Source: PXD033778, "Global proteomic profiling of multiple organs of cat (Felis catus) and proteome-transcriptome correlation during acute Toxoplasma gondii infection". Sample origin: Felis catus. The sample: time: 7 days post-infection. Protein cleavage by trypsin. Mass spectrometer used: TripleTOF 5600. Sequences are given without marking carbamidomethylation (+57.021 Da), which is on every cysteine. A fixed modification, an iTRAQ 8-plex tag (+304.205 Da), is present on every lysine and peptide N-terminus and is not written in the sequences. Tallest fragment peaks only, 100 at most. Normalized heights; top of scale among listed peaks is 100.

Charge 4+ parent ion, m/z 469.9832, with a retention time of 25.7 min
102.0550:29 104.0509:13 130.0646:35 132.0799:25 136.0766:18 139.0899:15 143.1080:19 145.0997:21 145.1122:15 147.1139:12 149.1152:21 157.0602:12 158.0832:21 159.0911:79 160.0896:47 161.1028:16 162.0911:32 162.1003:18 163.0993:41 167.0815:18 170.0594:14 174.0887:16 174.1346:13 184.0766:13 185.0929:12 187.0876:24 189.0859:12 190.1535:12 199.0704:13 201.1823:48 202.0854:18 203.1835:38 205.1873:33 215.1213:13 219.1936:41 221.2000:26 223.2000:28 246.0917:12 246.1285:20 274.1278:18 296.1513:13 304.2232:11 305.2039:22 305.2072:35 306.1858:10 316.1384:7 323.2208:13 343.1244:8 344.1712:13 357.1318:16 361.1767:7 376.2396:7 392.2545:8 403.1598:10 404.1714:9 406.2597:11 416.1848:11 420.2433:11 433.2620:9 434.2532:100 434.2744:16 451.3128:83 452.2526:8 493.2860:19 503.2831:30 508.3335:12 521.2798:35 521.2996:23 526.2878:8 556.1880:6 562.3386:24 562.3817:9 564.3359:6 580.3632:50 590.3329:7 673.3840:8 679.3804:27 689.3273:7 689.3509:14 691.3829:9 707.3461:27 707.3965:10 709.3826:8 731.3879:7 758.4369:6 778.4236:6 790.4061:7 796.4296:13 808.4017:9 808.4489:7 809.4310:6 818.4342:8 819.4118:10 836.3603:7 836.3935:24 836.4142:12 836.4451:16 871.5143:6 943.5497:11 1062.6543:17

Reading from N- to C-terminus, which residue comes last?
K = lysine.

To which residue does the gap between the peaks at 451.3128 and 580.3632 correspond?
The step is 129.0504; glutamate (E) has residue mass 129.0426 and matches it.

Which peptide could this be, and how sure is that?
{"ESWEMNSEEK": "99%"}

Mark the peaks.
102.0550 (immonium E) | 104.0509 (immonium M) | 159.0911 (immonium W) | 403.1598 (internal SWE) | 406.2597 (a1) | 434.2532 (b1) | 451.3128 (y1) | 493.2860 (a2) | 503.2831 (b2-H2O) | 521.2798 (b2) | 562.3386 (y2-H2O) | 580.3632 (y2) | 679.3804 (a3) | 689.3509 (b3-H2O) | 691.3829 (y3-H2O) | 778.4236 (y4-H2O) | 796.4296 (y4) | 836.4142 (b4)

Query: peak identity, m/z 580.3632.
m/z 580.3632 is due to y2, that is, the last 2 residues (EK), charge 1+.